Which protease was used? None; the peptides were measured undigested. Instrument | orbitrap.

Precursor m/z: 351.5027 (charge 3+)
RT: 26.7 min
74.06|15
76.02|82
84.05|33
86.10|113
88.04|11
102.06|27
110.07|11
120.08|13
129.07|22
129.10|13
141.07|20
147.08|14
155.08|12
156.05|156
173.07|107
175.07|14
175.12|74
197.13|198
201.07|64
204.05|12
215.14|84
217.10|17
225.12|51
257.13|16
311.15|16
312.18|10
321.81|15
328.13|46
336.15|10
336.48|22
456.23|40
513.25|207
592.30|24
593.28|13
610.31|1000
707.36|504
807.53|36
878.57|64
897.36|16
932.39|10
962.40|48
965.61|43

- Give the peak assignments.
    175.12 y1
  312.18 y2
  456.23 y4
  513.25 y5
  257.13 y5++
  610.31 y6
  707.36 y7
  592.30 y6-H2O
  593.28 y6-NH3
  225.12 b2-H2O
  328.13 b3-H2O
  102.06 a1
  215.14 a2
  155.08 internal PG
  173.07 internal CP-CO
  201.07 internal CP
  217.10 internal LC
  84.05 Imm-E-H2O
  86.10 Imm-L/I
  110.07 Imm-H

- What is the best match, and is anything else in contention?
  ELCPPGGSHR [very high]

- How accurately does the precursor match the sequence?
  The m/z calculates to 351.5029, so the error is -0.6 ppm.

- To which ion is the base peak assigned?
  The signal at m/z 610.31 corresponds to y6, namely the last 6 residues (PGGSHR), charge 1+.

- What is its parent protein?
  Melanophilin (MLPH, Q9BV36), residues 275 to 284.

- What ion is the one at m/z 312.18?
  The annotation at m/z 312.18 is y2, which stands for the last 2 residues (HR), charge 1+.